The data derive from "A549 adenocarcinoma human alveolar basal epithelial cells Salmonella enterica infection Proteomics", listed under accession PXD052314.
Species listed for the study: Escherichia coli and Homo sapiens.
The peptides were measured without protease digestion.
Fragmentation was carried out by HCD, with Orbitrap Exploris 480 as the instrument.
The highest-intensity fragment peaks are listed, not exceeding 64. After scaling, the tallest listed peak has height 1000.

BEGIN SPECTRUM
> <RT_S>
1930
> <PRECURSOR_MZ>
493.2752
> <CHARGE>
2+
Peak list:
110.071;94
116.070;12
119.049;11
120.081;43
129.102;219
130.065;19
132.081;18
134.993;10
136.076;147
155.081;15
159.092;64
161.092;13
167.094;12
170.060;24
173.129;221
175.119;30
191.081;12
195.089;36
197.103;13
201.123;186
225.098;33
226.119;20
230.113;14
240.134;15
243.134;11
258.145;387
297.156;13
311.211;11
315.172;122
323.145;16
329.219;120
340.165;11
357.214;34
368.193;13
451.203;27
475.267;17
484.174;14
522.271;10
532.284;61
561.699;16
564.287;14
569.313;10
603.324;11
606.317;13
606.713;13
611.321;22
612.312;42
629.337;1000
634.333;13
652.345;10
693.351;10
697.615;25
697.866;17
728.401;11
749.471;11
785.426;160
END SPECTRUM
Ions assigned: 155.081 -> internal PG; 173.129 -> a_2; 175.119 -> y_1; 201.123 -> b_2; 226.119 -> internal PGA; 230.113 -> internal AAS; 240.134 -> b_3-18; 258.145 -> b_3; 297.156 -> internal PGAA; 315.172 -> y_7^2; 329.219 -> a_4; 357.214 -> b_4; 368.193 -> internal PGAAA; 475.267 -> y_5; 532.284 -> y_6; 611.321 -> y_7-18; 612.312 -> y_7-17; 629.337 -> y_7; 728.401 -> y_8; 785.426 -> y_9
Putative peptide: SLGVPGAAASR
How sure: 99%
Mods: none | Molecular formula: C41H72N14O14 | Theoretical neutral mass: 984.5352 Da | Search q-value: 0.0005 | From protein: Magnesium-dependent phosphatase 1 (MDP1, Q86V88) | Neutral mass: 984.536 Da | Residues the ladder does not order: S1-L2, A7-S10